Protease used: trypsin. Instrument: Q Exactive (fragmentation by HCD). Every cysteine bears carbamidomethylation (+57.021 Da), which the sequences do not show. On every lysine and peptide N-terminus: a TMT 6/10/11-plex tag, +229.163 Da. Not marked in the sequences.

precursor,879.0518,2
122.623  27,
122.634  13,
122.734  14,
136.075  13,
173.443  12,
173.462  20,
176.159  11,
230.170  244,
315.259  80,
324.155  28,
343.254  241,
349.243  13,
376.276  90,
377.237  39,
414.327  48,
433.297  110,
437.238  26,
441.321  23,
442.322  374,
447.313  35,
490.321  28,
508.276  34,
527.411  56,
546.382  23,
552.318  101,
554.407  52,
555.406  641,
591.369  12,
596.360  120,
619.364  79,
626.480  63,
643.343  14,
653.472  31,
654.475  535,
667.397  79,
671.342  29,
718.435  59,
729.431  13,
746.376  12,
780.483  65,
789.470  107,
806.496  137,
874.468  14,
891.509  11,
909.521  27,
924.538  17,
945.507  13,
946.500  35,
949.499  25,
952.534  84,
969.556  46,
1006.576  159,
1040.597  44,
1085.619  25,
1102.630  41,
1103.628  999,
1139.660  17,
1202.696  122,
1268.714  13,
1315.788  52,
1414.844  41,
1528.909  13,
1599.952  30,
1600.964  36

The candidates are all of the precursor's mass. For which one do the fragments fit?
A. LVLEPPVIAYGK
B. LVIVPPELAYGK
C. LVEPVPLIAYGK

LVIVPPELAYGK (B). Matched fragment ions of the b and y series: 11 for A, 16 for B and 9 for C.

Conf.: 0.99
Ions assigned:
mz,ion
136.075,imm(Y)
230.170,tag ion
315.259,a1
324.155,internal PPE
343.254,b1
376.276,y1
414.327,a2
433.297,y2
437.238,internal PPEL
442.322,b2
508.276,internal PPELA
527.411,a3
552.318,y8++
555.406,b3
596.360,y3
626.480,a4
654.475,b4
667.397,y4
671.342,internal PPELAY
780.483,y5
891.509,y6-H2O
909.521,y6
1006.576,y7
1085.619,y8-H2O
1103.628,y8
1202.696,y9
1315.788,y10
1414.844,y11